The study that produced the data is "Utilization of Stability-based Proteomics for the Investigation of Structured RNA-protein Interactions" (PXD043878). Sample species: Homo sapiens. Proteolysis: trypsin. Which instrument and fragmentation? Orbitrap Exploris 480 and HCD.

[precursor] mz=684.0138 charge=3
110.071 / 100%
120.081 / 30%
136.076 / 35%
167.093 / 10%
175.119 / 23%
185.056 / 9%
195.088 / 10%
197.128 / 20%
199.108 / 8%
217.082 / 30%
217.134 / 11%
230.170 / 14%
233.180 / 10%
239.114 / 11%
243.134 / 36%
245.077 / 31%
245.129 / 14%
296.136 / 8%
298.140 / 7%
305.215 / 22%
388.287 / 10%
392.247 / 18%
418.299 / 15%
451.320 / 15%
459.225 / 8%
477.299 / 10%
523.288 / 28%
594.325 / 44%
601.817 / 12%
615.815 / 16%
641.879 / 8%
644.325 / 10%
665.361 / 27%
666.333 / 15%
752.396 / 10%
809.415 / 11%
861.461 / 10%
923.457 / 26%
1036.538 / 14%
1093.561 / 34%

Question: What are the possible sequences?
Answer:
- [TMTpro]-SMAASGNLGHTPFVDEL | 99%

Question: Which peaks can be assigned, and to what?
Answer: 110.071 = H immonium, 120.081 = F immonium, 167.093 = int(GH-CO), 195.088 = int(GH), 199.108 = int(TP), 217.082 = int(DE-CO), 217.134 = int(PF-CO), 239.114 = int(HT), 243.134 = y2-H2O, 245.077 = int(DE), 245.129 = int(PF), 296.136 = int(GHT), 305.215 = intact tag, 392.247 = b1, 459.225 = int(PFVD), 523.288 = b2, 594.325 = b3, 615.815 = b10²⁺, 665.361 = b4, 666.333 = b11²⁺, 752.396 = b5, 809.415 = b6, 923.457 = b7, 1036.538 = b8, 1093.561 = b9